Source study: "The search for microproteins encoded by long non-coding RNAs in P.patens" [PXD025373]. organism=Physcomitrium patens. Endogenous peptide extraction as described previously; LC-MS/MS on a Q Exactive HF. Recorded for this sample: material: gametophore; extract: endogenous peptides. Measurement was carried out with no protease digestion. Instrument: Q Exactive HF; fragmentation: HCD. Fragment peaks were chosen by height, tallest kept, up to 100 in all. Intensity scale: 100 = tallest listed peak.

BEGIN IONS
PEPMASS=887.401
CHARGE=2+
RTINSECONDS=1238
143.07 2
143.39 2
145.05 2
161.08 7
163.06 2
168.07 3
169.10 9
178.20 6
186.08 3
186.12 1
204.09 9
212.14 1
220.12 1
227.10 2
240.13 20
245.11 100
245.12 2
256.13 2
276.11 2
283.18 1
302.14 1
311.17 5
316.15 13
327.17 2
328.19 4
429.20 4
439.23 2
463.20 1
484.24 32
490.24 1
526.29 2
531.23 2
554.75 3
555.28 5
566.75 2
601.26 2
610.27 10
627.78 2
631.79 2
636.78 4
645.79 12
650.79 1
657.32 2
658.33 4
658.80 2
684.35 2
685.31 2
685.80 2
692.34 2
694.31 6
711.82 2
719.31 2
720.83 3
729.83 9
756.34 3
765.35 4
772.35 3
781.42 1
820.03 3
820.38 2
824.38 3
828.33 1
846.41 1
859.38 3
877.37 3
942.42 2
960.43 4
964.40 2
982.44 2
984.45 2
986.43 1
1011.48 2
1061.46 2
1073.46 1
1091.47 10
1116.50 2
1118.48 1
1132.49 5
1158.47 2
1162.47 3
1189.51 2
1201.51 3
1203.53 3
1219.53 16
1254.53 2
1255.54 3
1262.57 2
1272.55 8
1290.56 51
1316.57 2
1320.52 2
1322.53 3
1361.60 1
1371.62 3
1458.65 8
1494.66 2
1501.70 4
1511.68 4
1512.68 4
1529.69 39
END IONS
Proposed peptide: TGPASKDDSTMQAPAAPE
Certainty: 99%
Lower-ranked matches: nothing close
Modified residues: none
Molecular formula: C72H116N20O30S
Calculated monoisotopic mass: 1772.7887 Da
Explained intensity: 74%
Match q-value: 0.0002
Species: Physcomitrium patens
Fragment annotation: 169.10 int. PA | 227.10 y_2-H2O | 240.13 int. APA | 245.11 y_2 | 256.13 b_3 | 311.17 int. APAA | 316.15 y_3 | 327.17 b_4 | 484.24 y_5 | 555.28 y_6 | 601.26 b_12-H2O^2+ | 610.27 b_12^2+ | 636.78 b_13-H2O^2+ | 645.79 b_13^2+ | 657.32 b_7 | 685.31 b_14-H2O^2+ | 685.80 b_14-NH3^2+ | 694.31 b_14^2+ | 720.83 b_15-H2O^2+ | 729.83 b_15^2+ | 756.34 b_16-H2O^2+ | 765.35 b_16^2+ | 772.35 b_8 | 859.38 b_9 | 942.42 b_10-H2O | 960.43 b_10 | 984.45 y_10-H2O | 1073.46 b_11-H2O | 1091.47 b_11 | 1201.51 b_12-H2O | 1219.53 b_12 | 1262.57 a_13 | 1272.55 b_13-H2O | 1290.56 b_13 | 1458.65 b_15 | 1501.70 a_16 | 1511.68 b_16-H2O | 1512.68 b_16-NH3 | 1529.69 b_16